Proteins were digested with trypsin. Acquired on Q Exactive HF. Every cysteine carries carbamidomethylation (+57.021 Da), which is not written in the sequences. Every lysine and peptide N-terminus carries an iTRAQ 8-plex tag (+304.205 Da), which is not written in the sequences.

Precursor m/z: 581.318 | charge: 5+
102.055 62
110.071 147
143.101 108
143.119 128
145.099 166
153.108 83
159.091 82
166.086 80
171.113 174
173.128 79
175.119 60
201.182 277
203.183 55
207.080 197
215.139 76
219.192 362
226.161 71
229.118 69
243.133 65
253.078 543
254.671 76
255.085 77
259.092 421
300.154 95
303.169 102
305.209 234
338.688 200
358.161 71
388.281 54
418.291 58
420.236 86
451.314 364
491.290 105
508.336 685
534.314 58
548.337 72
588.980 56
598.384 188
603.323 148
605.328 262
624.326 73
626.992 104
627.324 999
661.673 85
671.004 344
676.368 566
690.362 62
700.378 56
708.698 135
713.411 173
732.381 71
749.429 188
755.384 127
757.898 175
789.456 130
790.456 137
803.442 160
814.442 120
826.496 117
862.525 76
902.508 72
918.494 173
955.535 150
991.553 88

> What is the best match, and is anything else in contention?
DGFIDKDDLHDMLASLGK (almost certain)

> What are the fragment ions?
451.314 = y1 +K; 226.161 = y1²⁺; 508.336 = y2 +G; 254.671 = y2²⁺; 420.236 = b1 +D; 624.326 = b3 +GF; 700.378 = b7²⁺; 757.898 = b8²⁺ +D; 814.442 = b9²⁺ +L; 588.980 = b10³⁺ +H; 627.324 = b11³⁺ +D; 671.004 = b12³⁺ +M; 708.698 = b13³⁺ +L; 732.381 = b14³⁺ +A; 110.071 = imm. H; 305.209 = tag ion